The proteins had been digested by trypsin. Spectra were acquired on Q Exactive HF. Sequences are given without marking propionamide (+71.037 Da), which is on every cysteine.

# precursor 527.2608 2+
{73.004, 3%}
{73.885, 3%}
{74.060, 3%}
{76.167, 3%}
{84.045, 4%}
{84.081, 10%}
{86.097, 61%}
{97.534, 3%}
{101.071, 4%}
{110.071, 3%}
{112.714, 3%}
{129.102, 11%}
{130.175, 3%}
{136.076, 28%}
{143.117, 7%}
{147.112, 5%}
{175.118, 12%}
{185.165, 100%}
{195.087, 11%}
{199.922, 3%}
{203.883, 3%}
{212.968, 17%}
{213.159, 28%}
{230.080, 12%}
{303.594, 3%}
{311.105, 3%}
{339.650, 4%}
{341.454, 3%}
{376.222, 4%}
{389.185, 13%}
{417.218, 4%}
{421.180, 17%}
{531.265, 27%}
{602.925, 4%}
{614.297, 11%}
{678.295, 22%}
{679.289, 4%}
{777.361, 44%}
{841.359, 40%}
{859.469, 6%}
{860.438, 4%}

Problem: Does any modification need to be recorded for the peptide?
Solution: Yes. Modification(s): oxidation on M4.

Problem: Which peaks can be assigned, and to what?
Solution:
mz,ion
175.12,y1 +R
417.22,y3 +NQ
531.27,y4 +N
678.30,y5 +M(ox)
339.65,y5++
841.36,y6 +Y
421.18,y6++
213.16,b2 +VI
376.22,b3 +Y
614.30,y5-CH4SO
777.36,y6-CH4SO
389.19,y6-CH4SO++
185.17,a2
311.11,YM(ox) internal
84.05,immonium Q-NH3
86.10,immonium L/I
101.07,immonium Q
136.08,immonium Y

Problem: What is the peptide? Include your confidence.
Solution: VIYM(ox)NNQR (0.99)

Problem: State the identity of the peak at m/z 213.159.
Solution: Peak m/z 213.159 -> b2: the first 2 residues (VI), charge 1+.

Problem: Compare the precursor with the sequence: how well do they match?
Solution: The calculated value is m/z 527.2609, and the resulting error is -0.3 ppm.

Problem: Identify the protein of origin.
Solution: Plasmalemma vesicle associated protein (PLVAP, Q3ZC85), residues 124 to 131.